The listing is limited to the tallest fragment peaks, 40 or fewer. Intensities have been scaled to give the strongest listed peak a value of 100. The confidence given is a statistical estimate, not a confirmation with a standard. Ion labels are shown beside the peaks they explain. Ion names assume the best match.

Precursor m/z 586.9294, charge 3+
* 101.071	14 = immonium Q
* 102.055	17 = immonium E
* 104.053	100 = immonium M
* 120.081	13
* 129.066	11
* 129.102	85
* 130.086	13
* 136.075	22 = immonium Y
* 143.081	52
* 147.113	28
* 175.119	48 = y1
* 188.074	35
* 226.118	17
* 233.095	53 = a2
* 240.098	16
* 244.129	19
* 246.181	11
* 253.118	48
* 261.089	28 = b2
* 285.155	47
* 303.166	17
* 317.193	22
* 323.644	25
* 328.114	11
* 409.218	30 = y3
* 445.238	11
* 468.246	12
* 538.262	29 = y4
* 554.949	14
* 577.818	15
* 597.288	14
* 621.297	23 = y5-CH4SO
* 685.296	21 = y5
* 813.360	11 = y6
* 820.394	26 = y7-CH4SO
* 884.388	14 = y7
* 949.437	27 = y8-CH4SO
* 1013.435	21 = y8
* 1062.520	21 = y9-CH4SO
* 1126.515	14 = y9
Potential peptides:
1. MEEDKLEAQM[Oxidation]EYAR, very high
Mods: oxidation on M10; Elemental formula: C72H115N19O28S2; Precursor mass error: +3.6 ppm; Explained intensity: 49%; Measured neutral mass: 1757.766 Da; Residues the ladder does not order: M1-E2, E3-K5, Y12-A13

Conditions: This sample is of Drosophila melanogaster origin. Digestion of the proteins employed trypsin. The peptide ions were fragmented by HCD; the mass spectrometer was Q Exactive.